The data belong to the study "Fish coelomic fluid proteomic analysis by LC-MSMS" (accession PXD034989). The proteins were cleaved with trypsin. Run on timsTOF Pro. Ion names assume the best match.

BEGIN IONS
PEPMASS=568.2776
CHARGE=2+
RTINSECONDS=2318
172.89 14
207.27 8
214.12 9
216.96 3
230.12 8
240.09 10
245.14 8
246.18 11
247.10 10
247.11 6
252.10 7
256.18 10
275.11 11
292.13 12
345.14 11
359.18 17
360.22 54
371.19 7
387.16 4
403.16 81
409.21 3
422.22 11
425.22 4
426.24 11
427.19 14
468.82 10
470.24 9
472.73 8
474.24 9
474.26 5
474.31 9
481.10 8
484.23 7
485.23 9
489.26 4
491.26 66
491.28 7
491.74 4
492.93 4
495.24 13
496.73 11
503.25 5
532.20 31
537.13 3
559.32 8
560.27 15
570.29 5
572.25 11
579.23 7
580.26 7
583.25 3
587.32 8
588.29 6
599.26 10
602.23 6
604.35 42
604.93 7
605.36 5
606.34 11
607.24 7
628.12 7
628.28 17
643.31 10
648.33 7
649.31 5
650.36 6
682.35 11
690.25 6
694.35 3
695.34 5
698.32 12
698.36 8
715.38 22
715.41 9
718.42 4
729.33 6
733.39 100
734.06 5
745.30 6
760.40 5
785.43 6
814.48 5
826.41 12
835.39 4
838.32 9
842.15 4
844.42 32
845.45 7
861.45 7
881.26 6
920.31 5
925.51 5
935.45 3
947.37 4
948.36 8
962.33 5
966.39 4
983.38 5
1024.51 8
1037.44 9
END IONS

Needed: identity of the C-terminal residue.
Residue: lysine (K).

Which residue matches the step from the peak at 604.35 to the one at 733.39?
Here the gap is 129.04, a match for glutamate (E) with its residue mass of 129.04.

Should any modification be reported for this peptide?
Yes, cyclisation to pyroglutamate on the N-terminus.

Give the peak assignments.
246.18 is y2; 247.11 is a2; 292.13 is int YQ; 359.18 is int LMN; 360.22 is y3; 371.19 is int QEL; 403.16 is b3; 422.22 is y7-H2O^2; 474.24 is y4-NH3; 491.26 is y4; 532.20 is b4; 587.32 is y5-NH3; 604.35 is y5; 715.38 is y6-H2O; 733.39 is y6; 844.42 is y7-NH3; 861.45 is y7; 1024.51 is y8

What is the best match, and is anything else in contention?
1) [Gln->pyro-Glu]-QYQELMNVK, probability 0.99